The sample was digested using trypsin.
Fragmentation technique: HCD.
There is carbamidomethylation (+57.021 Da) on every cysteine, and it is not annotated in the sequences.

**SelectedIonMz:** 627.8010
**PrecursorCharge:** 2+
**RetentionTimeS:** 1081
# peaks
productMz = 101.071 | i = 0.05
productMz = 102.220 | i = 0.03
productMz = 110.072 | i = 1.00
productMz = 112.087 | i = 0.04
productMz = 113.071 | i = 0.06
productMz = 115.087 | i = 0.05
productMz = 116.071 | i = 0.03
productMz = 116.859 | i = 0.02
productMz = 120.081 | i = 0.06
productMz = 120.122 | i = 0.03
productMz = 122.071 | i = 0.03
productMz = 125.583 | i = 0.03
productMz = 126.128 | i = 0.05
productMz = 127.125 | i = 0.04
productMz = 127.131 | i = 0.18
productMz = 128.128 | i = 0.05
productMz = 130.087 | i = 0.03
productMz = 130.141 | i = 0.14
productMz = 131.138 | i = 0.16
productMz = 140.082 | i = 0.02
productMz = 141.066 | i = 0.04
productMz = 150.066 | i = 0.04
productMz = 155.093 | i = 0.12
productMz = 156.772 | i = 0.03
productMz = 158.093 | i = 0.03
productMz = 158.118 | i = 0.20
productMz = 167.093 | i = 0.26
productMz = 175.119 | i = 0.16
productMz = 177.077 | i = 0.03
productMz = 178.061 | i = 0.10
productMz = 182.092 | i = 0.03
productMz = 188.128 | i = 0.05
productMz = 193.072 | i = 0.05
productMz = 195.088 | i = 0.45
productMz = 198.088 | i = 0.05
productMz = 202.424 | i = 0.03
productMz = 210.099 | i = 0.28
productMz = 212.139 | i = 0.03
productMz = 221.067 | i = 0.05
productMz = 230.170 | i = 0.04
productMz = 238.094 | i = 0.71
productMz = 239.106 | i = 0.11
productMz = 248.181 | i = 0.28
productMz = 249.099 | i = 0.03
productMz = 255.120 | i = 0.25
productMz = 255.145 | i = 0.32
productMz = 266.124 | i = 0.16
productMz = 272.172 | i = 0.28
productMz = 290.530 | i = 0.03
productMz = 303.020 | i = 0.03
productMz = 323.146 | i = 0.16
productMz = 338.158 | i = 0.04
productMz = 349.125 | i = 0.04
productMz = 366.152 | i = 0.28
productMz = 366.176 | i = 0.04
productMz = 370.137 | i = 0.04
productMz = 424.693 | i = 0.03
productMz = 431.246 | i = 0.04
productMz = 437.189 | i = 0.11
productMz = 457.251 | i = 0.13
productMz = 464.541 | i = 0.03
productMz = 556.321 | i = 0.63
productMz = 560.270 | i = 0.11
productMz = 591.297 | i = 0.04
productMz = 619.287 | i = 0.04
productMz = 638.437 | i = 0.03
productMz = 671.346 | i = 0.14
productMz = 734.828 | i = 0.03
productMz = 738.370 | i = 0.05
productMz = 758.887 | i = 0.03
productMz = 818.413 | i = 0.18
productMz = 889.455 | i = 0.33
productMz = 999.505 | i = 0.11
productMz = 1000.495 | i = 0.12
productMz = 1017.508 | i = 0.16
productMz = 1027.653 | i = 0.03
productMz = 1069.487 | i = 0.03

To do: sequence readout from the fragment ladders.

The precursor, m/z 627.8010 with charge state 2+, has neutral mass 1253.587 Da.

y ions in order from the C-terminus, measured from water plus a proton (19.018):
y1 175.119: +156.101 = R
y2 272.172: +97.053 = P
y4 457.251: +185.079 = a gap consistent with A + N, or G + Q
y5 556.321: +99.070 = V
y6 671.346: +115.025 = D
y7 818.413: +147.067 = F
y8 889.455: +71.042 = A
y9 1017.508: +128.053 = Q
From the last y ion up to MH+: 237.09 = a gap (residues unknown)

From a start of one proton (1.007), the b ions read from the N-terminal end:
b(n) 238.094: +237.087 = a gap (residues unknown)
b(n) 366.152: +128.058 = Q
b(n) 437.189: +71.037 = A

Combined: [237.087]QAFDV[185.079]PR. These steps give only the mass of each gap.

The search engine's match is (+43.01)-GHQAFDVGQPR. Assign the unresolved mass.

237.087 Da is (+43.01)-GH, whose residues add up to 237.086.
185.079 Da is GQ, whose residues add up to 185.080.
Whole peptide: calculated 1253.590 Da, measured 1253.587.

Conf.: confident
Fragment ions: 101.071 Imm-Q, 110.072 Imm-H, 112.087 Imm-R-NH3, 120.081 Imm-F, 158.093 y1-NH3, 175.119 y1, 210.099 a2, 238.094 b2, 255.145 y2-NH3, 266.124 int HQ, 272.172 y2, 338.158 a3, 349.125 b3-NH3, 366.152 b3, 437.189 b4, 457.251 y4, 556.321 y5, 619.287 p-NH3²⁺, 671.346 y6, 818.413 y7, 889.455 y8, 999.505 y9-H2O, 1017.508 y9